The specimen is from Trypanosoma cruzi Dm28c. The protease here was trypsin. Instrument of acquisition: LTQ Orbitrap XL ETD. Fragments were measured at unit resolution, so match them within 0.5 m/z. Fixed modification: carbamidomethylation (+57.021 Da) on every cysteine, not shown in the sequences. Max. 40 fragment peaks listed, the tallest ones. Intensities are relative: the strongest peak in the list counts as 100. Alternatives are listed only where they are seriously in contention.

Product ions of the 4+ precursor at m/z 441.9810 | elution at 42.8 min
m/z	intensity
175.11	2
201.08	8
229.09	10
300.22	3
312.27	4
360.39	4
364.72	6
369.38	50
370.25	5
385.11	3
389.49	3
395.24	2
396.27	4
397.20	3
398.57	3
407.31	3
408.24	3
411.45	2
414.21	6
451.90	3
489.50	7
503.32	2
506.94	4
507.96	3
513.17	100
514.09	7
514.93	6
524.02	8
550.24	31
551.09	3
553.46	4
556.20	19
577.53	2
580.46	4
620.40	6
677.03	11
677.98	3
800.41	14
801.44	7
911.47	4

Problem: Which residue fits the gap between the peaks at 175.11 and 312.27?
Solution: Here the gap is 137.16, a match for histidine (H) with its residue mass of 137.06.

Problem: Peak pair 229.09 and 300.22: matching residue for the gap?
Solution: Gap 71.13: alanine (A), residue mass 71.04.

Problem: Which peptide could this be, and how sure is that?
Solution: {"VEALLSHYDPSQLHR": 0.99}

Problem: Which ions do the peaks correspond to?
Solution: y1 (175.11) | y2 (312.27) | y4 (553.46) | y6^2 (369.38) | y10^2 (620.40) | y11^2 (677.03) | y13^3 (513.17) | y14^3 (556.20) | b2 (229.09) | b3 (300.22) | y3-H2O (407.31) | y14-H2O^3 (550.24) | b4-H2O (395.24)

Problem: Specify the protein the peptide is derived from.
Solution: C2 domain-containing protein (C3747_19g146, A0A2V2X8M8), residues 626 to 640 (other genes whose proteins hold it: 3).

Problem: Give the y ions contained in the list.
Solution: y1, y2, y4, y6, y10, y11, y13 and y14.